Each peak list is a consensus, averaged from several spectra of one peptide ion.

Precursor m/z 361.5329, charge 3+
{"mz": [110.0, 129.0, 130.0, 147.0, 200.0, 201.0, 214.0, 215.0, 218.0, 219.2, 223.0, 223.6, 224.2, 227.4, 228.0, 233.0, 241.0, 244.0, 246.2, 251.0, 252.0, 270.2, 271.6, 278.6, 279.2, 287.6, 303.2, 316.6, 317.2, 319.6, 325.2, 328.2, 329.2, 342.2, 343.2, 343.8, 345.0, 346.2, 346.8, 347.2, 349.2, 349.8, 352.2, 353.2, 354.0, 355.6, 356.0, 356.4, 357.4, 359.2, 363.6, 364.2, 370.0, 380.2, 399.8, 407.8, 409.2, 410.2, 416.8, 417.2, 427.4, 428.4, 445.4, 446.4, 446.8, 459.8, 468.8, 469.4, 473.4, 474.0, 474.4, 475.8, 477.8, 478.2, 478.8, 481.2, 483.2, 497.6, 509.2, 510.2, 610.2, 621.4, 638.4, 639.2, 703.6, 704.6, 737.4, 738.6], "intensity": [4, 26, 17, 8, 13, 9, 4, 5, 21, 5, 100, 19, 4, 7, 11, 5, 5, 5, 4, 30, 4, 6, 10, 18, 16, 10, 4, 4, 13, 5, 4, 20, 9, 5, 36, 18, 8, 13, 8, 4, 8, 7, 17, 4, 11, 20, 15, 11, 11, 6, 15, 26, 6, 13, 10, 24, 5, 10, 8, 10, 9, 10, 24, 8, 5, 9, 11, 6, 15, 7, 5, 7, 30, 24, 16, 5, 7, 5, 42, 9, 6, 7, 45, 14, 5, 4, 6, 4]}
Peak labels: {"147.0": "y1", "218.0": "y2", "346.2": "y3", "445.4": "y4", "287.6": "y5++", "416.8": "y7++", "473.4": "y8++", "251.0": "b2", "380.2": "b3", "509.2": "b4", "638.4": "b5", "737.4": "b6", "468.8": "b8++", "328.2": "y3-H2O", "343.2": "y6-H2O++", "223.0": "y4++ or a2", "352.2": "y6++ or a3", "355.6": "parent-H2O+++", "446.4": "y4 M+1", "510.2": "b4 M+1"}
Rank 1: HIEEEVKAK
Confidence in the match: secure
Could also be: -

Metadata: Species: Danio rerio. The data were collected using CID fragmentation. MS2 resolution: low (0.5 m/z tolerance).